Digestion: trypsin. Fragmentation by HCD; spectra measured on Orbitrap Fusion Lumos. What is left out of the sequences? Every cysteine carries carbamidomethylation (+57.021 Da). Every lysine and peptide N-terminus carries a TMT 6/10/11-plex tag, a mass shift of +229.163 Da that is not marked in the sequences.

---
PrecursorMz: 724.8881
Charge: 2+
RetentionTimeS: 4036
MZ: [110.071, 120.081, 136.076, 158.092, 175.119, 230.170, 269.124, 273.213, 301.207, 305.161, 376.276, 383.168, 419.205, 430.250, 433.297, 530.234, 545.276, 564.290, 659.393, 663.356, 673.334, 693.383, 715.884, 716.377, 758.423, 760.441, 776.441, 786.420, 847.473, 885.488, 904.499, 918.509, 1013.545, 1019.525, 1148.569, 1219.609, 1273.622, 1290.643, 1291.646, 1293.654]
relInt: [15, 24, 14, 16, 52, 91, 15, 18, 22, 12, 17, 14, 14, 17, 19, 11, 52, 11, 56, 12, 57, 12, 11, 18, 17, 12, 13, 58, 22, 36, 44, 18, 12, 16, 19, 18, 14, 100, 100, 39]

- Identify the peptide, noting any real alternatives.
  {"AEDQIVQNFR": 0.99}

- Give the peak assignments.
  230.17: intact tag
786.42: b5
673.33: b4
545.28: b3
175.12: y1
904.50: y7
885.49: b6
120.08: Imm-F
301.21: b1
1148.57: y9
716.38: precursor-NH3++
273.21: a1
758.42: a5
430.25: b2
1019.53: y8
158.09: y1-NH3
419.21: y3-NH3
776.44: y6
1013.55: b7
305.16: y2-NH3
663.36: y5
715.88: precursor-H2O++
564.29: y4